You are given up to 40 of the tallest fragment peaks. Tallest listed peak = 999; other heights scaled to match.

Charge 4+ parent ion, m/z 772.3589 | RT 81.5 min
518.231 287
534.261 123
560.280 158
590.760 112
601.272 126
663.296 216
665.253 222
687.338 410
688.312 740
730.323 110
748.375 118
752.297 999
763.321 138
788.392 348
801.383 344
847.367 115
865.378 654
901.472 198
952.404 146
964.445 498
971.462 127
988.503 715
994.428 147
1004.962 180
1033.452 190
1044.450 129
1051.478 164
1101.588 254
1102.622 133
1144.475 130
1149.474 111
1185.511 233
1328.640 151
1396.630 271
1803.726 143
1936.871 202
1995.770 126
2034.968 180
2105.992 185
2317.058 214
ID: TLYDAELSQM[+15.9949]QSHISDTSVVLSM[+15.9949]DNNR (confidence 60%)
Fragment ions: 518.231 y4, 752.297 y6, 788.392 b7-H2O, 801.383 y7-CH4SO, 847.367 y7-H2O, 865.378 y7, 964.445 y8, 1033.452 y18++, 1936.871 b17, 2317.058 b21-H2O
Likely co-fragmented peptide: QSNNKYAASSYLSLTPEQWK (3+), giving 687.338 y5, 901.472 y7, 988.503 y8, 1051.478 b10, 1101.588 y9

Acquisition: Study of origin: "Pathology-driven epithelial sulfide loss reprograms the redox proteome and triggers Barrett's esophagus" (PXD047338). Organism(s): Homo sapiens. Sample details: material: esophageal biopsy. Cleaved with trypsin. For these measurements the instrument was timsTOF Pro 2.